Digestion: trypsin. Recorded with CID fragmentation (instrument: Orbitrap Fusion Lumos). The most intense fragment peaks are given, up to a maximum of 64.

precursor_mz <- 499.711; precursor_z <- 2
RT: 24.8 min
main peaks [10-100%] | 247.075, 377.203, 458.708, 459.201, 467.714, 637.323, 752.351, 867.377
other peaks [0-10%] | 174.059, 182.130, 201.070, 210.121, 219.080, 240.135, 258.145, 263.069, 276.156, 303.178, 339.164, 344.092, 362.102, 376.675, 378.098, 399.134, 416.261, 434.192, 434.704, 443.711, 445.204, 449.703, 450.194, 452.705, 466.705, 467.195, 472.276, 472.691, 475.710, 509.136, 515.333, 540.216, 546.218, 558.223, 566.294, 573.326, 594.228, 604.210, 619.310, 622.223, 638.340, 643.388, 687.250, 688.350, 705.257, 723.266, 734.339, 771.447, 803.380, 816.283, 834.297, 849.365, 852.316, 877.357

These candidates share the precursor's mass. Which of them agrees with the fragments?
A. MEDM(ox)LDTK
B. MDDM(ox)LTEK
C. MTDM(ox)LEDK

The answer is B. b and y ions matched in the spectrum: 3 for A, 13 for B and 3 for C.

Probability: 99%
Fragment ions:
867.38 → y7
752.35 → y6
467.71 → p-CH4SO 2+
377.20 → y3
247.08 → b2
637.32 → y5
362.10 → b3
849.37 → y7-H2O
276.16 → y2
219.08 → a2
622.22 → b5
472.28 → y4-H2O
258.15 → y2-H2O
688.35 → y6-CH4SO
803.38 → y7-CH4SO
834.30 → b7-H2O
852.32 → b7
705.26 → b6-H2O
378.10 → int(DDM(ox))
723.27 → b6
509.14 → b4
734.34 → y6-H2O
594.23 → a5
434.19 → y7 2+
376.68 → y6 2+
604.21 → b5-H2O
573.33 → y5-CH4SO
558.22 → b5-CH4SO
344.09 → b3-H2O
619.31 → y5-H2O
263.07 → int(DM(ox))